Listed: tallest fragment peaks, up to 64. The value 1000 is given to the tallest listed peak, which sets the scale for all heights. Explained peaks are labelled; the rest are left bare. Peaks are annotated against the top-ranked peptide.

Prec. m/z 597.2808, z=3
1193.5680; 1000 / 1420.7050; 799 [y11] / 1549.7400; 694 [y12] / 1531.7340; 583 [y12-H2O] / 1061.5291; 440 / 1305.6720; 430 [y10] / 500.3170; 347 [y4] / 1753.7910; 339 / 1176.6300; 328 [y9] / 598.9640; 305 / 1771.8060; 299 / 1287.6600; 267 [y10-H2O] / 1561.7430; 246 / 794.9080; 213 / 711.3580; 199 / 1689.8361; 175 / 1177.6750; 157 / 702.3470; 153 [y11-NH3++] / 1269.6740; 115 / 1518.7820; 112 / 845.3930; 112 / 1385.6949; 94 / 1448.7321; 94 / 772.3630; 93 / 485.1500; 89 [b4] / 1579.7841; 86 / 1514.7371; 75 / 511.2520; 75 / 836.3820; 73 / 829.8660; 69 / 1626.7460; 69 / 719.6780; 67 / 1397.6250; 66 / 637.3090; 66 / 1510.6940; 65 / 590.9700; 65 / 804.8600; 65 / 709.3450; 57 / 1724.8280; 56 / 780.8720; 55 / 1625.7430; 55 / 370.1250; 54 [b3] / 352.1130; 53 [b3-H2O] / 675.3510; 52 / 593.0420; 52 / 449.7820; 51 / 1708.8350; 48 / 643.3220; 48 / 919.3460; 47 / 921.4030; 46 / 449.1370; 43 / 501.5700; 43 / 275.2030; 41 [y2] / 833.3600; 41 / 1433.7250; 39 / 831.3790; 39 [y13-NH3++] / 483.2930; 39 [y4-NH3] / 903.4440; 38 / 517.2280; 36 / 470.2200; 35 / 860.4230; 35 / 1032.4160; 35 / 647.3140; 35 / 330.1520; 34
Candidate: [Gln->pyro-Glu]-QEEDEDYRELPQKK
Est. probability: 0.99
Modified residues: cyclisation to pyroglutamate on the N-terminus
Bond coverage: 6 of 13
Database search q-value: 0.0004
Order not fixed by the main ion series: Q1-E2, D6-L10, P11-Q12

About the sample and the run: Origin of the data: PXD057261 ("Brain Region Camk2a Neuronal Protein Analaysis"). The biological material was derived from Mus musculus. Brain tissue sonicated in urea/SDS lysis buffer, lipid and nucleic acid removal, pre-clearing, enrichment of azide-labelled proteins on DBCO agarose beads, digestion, desalting; nanoElute C18 25 cm, 32 min gradient, timsTOF Pro DDA-PASEF. Sample conditions: extract: BONCAT-labelled protein enrichment (DBCO beads). Digestion of the proteins employed trypsin. These spectra were measured on timsTOF Pro.